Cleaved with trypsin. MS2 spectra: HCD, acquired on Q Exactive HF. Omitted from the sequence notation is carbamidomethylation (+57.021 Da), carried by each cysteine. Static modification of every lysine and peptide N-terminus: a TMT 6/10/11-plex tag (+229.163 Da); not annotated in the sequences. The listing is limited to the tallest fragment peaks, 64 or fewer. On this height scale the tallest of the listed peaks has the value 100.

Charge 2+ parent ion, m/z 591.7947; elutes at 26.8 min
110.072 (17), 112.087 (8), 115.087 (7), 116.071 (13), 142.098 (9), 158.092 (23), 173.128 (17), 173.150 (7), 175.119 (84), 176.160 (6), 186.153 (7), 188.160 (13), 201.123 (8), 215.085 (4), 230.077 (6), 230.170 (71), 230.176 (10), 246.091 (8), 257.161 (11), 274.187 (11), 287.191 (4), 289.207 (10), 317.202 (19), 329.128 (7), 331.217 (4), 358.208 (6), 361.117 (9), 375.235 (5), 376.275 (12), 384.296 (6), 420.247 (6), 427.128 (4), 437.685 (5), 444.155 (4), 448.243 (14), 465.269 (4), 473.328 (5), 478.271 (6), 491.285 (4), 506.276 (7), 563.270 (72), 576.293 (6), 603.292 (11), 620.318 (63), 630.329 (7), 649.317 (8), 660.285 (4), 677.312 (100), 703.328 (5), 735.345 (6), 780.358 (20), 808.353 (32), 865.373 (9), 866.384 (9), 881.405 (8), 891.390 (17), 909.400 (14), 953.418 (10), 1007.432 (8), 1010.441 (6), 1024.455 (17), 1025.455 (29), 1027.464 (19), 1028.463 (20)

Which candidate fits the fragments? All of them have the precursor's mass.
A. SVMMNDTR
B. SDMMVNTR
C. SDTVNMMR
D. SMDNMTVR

D = SMDNMTVR.

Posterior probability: 99%
Assigned peaks: imm(R-NH3) 112.087, y1-NH3 158.092, TV-CO internal 173.128, y1 175.119, TV internal 201.123, DN internal 230.077, tag ion 230.170, NM internal 246.091, y2-NH3 257.161, y2 274.187, a1 289.207, b1 317.202, y3-NH3 358.208, MDN internal 361.117, y3 375.235, a2 420.247, b2 448.243, y4 506.276, b3 563.270, y5-NH3 603.292, y5 620.318, a4 649.317, b4-NH3 660.285, b4 677.312, y6 735.345, a5 780.358, b5 808.353, y7 866.384, a6 881.405, b6-H2O 891.390, b6 909.400